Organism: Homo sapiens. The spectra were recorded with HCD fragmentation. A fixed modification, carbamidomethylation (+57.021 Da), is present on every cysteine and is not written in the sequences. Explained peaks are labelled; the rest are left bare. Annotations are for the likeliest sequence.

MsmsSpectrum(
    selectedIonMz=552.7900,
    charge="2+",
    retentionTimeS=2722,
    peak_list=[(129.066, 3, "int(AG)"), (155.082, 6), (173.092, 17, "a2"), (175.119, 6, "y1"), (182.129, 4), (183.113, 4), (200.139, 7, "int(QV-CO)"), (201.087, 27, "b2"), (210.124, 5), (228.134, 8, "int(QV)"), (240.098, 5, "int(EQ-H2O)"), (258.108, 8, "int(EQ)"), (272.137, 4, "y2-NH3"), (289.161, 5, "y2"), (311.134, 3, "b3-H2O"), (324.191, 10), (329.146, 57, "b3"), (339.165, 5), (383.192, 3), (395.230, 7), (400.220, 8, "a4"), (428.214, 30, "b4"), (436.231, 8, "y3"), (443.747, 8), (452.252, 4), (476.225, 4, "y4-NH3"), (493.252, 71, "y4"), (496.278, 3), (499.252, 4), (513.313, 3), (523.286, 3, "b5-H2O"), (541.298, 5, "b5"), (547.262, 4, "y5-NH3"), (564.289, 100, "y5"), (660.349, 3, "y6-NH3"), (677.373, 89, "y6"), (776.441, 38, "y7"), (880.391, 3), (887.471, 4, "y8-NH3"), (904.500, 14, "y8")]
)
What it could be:
  AEQVIAGFNR (0.90)
Modifications: none
Molecular formula: C48H77N15O15
Theoretical neutral mass: 1103.5724 Da
Mass error: -6.2 ppm
Backbone bonds with an ion: 8 of 9
Species: Homo sapiens
Neutral mass: 1103.565 Da